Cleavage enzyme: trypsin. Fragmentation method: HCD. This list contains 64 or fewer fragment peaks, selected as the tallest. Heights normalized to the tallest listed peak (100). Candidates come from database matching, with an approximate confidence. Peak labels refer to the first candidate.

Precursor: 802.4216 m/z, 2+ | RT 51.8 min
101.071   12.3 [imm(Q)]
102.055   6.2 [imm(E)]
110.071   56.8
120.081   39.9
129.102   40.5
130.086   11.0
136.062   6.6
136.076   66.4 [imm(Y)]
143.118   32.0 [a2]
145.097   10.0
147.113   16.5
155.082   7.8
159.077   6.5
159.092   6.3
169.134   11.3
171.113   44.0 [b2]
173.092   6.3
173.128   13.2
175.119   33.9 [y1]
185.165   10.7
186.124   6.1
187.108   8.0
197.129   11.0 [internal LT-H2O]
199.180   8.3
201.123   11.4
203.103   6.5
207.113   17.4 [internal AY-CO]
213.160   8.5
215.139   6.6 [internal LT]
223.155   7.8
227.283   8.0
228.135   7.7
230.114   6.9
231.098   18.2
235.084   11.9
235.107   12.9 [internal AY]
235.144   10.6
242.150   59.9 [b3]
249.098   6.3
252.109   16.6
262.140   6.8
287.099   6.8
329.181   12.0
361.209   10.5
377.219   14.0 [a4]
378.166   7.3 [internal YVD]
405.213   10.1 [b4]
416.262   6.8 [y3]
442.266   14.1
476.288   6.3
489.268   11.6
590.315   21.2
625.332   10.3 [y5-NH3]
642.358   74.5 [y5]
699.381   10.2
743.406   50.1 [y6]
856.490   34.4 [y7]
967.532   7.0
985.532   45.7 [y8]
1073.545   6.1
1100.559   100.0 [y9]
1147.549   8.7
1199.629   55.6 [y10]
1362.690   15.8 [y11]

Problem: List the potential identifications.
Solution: GLAYVDELTPEQIR (almost certain)

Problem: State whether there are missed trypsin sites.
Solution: Zero missed sites.

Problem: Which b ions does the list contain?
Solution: b2, b3 and b4.

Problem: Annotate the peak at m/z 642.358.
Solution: The annotation at m/z 642.358 is y5, which stands for the last 5 residues (PEQIR), charge 1+.

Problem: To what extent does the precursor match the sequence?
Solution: The mass error is +2.1 ppm, as the calculated m/z is 802.4199.